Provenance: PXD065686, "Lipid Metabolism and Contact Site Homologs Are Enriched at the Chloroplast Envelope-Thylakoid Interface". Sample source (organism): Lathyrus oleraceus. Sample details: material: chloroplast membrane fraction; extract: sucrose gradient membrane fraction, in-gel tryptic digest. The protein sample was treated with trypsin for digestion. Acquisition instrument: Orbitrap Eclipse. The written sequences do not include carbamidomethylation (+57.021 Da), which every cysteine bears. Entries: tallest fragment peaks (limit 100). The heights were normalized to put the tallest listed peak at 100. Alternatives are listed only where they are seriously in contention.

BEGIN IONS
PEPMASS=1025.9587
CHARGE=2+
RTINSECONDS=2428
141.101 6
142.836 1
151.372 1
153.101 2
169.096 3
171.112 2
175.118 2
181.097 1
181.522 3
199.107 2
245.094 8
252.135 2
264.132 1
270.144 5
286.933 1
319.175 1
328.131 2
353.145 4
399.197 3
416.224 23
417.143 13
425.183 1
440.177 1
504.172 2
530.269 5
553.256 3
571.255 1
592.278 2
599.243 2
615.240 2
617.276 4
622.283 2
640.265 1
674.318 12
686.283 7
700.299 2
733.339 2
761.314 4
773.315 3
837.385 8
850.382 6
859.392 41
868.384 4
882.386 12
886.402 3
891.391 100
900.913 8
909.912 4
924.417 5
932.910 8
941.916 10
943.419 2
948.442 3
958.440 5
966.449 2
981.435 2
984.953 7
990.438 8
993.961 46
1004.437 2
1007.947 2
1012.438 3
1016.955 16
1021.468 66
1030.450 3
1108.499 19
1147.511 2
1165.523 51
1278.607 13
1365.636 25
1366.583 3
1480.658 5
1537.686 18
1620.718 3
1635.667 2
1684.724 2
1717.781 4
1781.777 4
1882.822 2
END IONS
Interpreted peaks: 141.101 a2; 169.096 b2; 171.112 int(LG); 175.118 y1; 181.097 int(PT-H2O); 199.107 int(PT); 245.094 int(PM[+15.9949]); 252.135 b3-H2O; 270.144 b3; 319.175 y3; 399.197 y4-NH3; 416.224 y4; 417.143 int(PM[+15.9949]GD); 504.172 int(PM[+15.9949]GDS); 530.269 y5; 571.255 b6; 615.240 int(PTPM[+15.9949]GD); 622.283 b7-CH4SO; 674.318 y7; 686.283 b7; 773.315 b8; 837.385 y8; 859.392 y18-CH4SO(2+); 868.384 b9-H2O; 882.386 y18-H2O(2+); 886.402 b9; 891.391 y18(2+); 909.912 y19-CH4SO(2+); 924.417 y9; 932.910 y19-H2O(2+); 941.916 y19(2+); 943.419 b10; 958.440 y20-CH4SO(2+); 966.449 b11-CH4SO; 981.435 y20-H2O(2+); 990.438 y20(2+); 993.961 parent-CH4SO(2+); 1004.437 y10-NH3; 1012.438 b11-H2O; 1016.955 parent-H2O(2+); 1021.468 y10; 1030.450 b11; 1108.499 y11; 1147.511 y12-H2O; 1165.523 y12; 1278.607 y13; 1365.636 y14; 1480.658 y15; 1537.686 y16; 1620.718 y17-CH4SO; 1684.724 y17; 1717.781 y18-CH4SO; 1781.777 y18; 1882.822 y19
First choice: APTPM[+15.9949]GDSLGSPSYGSNPGSR 99%
Calculated monoisotopic mass: 2049.9062 Da
Precursor mass error: -1.6 ppm
Intensity explained: 90%
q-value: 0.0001
Order not fixed by the main ion series: G15-S16, G19-S20